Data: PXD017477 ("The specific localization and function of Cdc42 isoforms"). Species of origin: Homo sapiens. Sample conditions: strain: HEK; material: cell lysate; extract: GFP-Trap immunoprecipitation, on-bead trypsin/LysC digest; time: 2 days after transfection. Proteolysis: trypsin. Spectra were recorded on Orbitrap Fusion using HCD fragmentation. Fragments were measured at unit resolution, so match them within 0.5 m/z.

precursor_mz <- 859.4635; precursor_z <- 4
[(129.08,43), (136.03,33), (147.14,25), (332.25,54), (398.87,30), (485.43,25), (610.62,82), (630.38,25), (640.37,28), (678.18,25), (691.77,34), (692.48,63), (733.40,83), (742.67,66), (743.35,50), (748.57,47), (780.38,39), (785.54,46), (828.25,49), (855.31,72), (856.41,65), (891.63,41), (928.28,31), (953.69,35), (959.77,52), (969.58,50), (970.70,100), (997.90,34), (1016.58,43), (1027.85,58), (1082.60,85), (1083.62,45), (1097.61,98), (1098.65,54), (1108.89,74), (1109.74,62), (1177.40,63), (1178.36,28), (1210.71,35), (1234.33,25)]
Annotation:
147.14 → y1
332.25 → y3
953.69 → y9
1097.61 → y11
1210.71 → y12
970.70 → y19++
1108.89 → y21++
1177.40 → y22++
630.38 → b5
743.35 → b6
969.58 → b8
485.43 → b8++
1082.60 → b9
610.62 → b10++
691.77 → b11++
748.57 → b12++
959.77 → b16++
640.37 → b16+++
678.18 → b17+++
780.38 → b20+++
997.90 → b27+++
129.08 → a1 or y1-H2O
828.25 → y16++ or b22+++
855.31 → parent-H2O++++
136.03 → imm. Y
1083.62 → b9 iso1
1098.65 → y11 iso1
Likeliest peptide: RGDWDILILHYLGLDHIGHISGPNSPLIGQK
Certainty: high, 99%
PTMs: none | Share of listed intensity explained: 68% | Protein match: GPI ethanolamine phosphate transferase 2, catalytic subunit (PIGG, Q5H8A4) | Organism: Homo sapiens